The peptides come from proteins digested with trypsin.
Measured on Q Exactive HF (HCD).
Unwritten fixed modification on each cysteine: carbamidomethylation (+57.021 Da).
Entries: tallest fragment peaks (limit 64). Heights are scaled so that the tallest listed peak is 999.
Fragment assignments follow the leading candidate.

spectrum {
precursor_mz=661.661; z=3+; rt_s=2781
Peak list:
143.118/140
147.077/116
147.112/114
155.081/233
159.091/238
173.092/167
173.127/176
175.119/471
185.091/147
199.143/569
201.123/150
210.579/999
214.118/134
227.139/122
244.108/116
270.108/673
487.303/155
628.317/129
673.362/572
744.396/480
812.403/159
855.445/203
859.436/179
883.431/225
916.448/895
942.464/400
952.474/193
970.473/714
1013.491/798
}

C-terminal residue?
Arginine (R)

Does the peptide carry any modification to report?
No, there is none to report.

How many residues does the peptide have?
19 residues in total.

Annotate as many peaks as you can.
175.119 = y1 +R | 487.303 = y4 +QAI | 673.362 = y6 +GE | 744.396 = y7 +A | 859.436 = y8 +D | 916.448 = y9 +G | 1013.491 = y10 +P | 244.108 = b2 +GW | 628.317 = b5 +LRD | 812.403 = b7 +PS | 883.431 = b8 +A | 970.473 = b9 +S | 952.474 = b9-H2O | 855.445 = a8 | 155.081 = int PG | 185.091 = int PS | 270.108 = int PGD | 159.091 = Imm-W

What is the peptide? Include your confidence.
  GWLRDPSASPGDAGEQAIR	99%

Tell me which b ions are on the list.
b2, b5, b7, b8 and b9.

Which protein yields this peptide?
Vinculin (VCL, P18206), residues 282 to 300.

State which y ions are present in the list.
y1, y4, y6, y7, y8, y9 and y10.